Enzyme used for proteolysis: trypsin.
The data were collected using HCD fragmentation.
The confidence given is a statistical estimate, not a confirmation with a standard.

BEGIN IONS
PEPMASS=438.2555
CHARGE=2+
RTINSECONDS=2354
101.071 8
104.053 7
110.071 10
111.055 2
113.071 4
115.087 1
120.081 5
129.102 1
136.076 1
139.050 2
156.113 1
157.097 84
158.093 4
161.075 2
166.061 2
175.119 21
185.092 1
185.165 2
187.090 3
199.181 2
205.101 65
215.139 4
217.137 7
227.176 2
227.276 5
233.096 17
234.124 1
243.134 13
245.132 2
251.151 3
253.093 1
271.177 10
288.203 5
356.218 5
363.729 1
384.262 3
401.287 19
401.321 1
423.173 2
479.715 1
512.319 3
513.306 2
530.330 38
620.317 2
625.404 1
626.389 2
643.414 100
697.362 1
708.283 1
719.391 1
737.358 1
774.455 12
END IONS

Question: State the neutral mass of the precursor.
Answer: 874.496 Da, where the mass equals 2 times (m/z − 1.00728).

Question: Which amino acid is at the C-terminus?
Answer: R, arginine.

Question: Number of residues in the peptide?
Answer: 7 residues.

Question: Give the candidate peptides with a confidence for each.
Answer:
  TMLEILR (0.99)

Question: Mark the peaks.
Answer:
mz,ion
643.41,y5
205.10,a2
530.33,y4
175.12,y1
401.29,y3
233.10,b2
243.13,internal LE
774.46,y6
271.18,y2-NH3
217.14,internal ML-CO
104.05,imm(M)
356.22,internal LEI
288.20,y2
215.14,internal LE-CO
158.09,y1-NH3
512.32,y4-H2O
384.26,y3-NH3
626.39,y5-NH3
199.18,internal IL-CO
227.18,internal IL
513.31,y4-NH3
245.13,internal ML
625.40,y5-H2O

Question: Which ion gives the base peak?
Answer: m/z: 643.414 | Ion: y5 | Description: the last 5 residues (LEILR), charge 1+

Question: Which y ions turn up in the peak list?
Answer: y1, y2, y3, y4, y5 and y6.